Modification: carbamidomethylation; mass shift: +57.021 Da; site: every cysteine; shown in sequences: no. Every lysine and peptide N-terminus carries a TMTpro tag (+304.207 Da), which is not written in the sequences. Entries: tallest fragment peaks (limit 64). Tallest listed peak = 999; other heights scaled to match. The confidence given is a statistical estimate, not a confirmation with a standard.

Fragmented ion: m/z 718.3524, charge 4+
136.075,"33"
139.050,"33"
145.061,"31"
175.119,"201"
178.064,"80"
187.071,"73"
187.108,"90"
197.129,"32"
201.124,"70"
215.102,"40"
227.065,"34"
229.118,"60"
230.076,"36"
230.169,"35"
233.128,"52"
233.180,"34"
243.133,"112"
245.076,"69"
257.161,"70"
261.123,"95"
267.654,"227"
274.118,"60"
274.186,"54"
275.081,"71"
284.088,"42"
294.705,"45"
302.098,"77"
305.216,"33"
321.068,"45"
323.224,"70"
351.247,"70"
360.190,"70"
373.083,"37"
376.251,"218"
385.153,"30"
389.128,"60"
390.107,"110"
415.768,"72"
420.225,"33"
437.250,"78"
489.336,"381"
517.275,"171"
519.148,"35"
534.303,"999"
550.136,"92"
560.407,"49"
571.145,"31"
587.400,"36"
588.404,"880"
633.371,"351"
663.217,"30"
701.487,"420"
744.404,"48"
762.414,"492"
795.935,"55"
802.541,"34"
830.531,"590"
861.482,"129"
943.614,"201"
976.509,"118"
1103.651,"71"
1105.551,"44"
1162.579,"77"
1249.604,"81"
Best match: ALVLELCCNDESGEDVEVPYVR
Assignment confidence: very high, 99%
Modifications: only the fixed ones
Chemical formula: C116[13C]7H197N29[15N]2O43S2
Explained intensity: 91%
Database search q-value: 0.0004
From protein: Ubiquitin-like modifier-activating enzyme 1 (UBA1, P22314)
Residues: 1033-1054
Assigned peaks: immonium Y 136.075, internal SG 145.061, y1 175.119, internal GE 187.071, internal DV-CO 187.108, internal VP 197.129, internal VE-CO 201.124, internal DV 215.102, internal DE-H2O 227.065, internal VE 229.118, internal ND 230.076, internal PY-CO 233.128, internal LE 243.133, internal DE 245.076, y2-NH3 257.161, internal PY 261.123, y4++ 267.654, y2 274.186, internal CN 275.081, internal GED-H2O 284.088, internal GED 302.098, whole tag 305.216, internal CC 321.068, internal VPY 360.190, b1 376.251, internal DESG 389.128, internal CND 390.107, y3-NH3 420.225, y3 437.250, b2 489.336, y4-NH3 517.275, internal CNDE 519.148, y4 534.303, internal CCND 550.136, a3 560.407, b3 588.404, y5 633.371, b4 701.487, y6-H2O 744.404, y6 762.414, b5 830.531, y7 861.482, b6 943.614, y8 976.509, b7 1103.651, y9 1105.551, y10 1162.579, y11 1249.604

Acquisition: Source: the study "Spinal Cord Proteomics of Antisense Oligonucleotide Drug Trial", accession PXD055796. Species of origin: Homo sapiens. Sample conditions: run type: fraction series; material: spinal cord tissue; extract: high-pH reversed-phase peptide fraction; fraction: 60. Cleaved with trypsin. These are HCD spectra acquired on Orbitrap Astral.